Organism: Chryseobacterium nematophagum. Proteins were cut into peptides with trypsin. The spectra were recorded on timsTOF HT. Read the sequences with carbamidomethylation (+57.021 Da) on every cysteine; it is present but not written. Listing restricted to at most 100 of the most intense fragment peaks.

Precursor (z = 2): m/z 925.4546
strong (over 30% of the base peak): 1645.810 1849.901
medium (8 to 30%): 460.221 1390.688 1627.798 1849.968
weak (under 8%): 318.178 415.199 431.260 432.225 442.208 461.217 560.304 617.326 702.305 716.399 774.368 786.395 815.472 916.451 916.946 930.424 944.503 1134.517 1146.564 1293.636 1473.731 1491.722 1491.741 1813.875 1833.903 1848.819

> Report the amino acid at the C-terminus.
K, that is, lysine.

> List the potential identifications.
GFPGTPFSDEVVGELNGK
Confidence: confident, 99%
Alternative assignments: none in contention

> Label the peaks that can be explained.
318.18 → y3
431.26 → y4
432.23 → a5
442.21 → b5-18
460.22 → b5
560.30 → y5
617.33 → y6
716.40 → y7
815.47 → y8
916.45 → prec-18(2+)
916.95 → prec-17(2+)
944.50 → y9
1134.52 → b11
1146.56 → y11
1293.64 → y12
1390.69 → y13
1473.73 → y14-18
1491.74 → y14
1627.80 → y16-18
1645.81 → y16
1849.90 → prec

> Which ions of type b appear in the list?
b5 and b11.

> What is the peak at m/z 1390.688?
The signal at m/z 1390.688 corresponds to y13, namely the last 13 residues (PFSDEVVGELNGK), charge 1+.

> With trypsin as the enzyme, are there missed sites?
Count: 0.